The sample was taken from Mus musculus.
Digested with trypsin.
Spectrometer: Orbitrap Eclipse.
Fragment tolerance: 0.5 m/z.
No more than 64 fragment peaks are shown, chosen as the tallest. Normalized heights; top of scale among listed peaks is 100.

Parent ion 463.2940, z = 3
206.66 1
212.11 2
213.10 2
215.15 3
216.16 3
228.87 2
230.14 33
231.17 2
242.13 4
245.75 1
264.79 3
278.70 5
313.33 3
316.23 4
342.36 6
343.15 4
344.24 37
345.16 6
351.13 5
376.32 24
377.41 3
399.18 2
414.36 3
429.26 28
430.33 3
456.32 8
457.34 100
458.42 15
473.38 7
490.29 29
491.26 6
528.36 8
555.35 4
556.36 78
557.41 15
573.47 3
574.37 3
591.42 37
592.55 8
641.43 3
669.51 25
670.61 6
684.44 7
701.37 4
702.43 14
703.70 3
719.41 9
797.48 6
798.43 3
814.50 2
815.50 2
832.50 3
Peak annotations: y1 +K[+229.1629] 376.32; y2 +N 490.29; y3 +T 591.42; y4 +Q 719.41; y5 +L 832.50; b1 +[+229.1629]-N 344.24; b2 +I 457.34; b3 +V 556.36; b4 +L 669.51; b5 +Q 797.48; y3-18 573.47; y3-17 574.37; y4-17 702.43; y5-17 815.50; a1 316.23; a2 429.26; a3 528.36; y1 13C 377.41; b2 13C 458.42; y2 13C 491.26; b3 13C 557.41; y3 13C 592.55; b4 13C 670.61; b5 13C 798.43
Shortlist:
* [+229.1629]-NIVLQTNK[+229.1629] (99%)
Mods: a TMT 6/10/11-plex tag on the N-terminus and a TMT 6/10/11-plex tag on K8
Molecular formula: C56[13C]8H112N14[15N]2O17
Intensity explained: 78%
Protein: Mucin-2 (Fcgbp, E9Q9C6)
Protein positions: 2129-2136